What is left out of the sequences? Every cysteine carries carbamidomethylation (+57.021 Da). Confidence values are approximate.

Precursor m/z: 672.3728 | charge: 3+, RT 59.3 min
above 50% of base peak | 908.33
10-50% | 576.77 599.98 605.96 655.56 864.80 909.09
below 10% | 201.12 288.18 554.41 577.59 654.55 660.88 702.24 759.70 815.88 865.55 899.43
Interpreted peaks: 201.12 is b2, 288.18 is b3, 576.77 is y16³⁺, 605.96 is y17³⁺, 759.70 is y14²⁺, 815.88 is y15²⁺, 864.80 is y16²⁺, 908.33 is y17²⁺
Possible identities:
1) TVSPLDIDTIIASVEKTGR, probable
Modified residues: none; Chemical formula: C87H151N23O31; Mass error: +1.0 ppm; Matched intensity: 75%; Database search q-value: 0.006; Protein match: Pyruvate dehydrogenase E1 component subunit beta (pdhB, P21882)

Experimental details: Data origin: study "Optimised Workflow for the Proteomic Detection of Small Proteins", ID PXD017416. The sample was taken from Bacillus subtilis subsp. subtilis str. 168. The peptides come from proteins digested with trypsin. How were the ions fragmented? By CID. Fragment masses are of low resolution, good to about 0.5 m/z.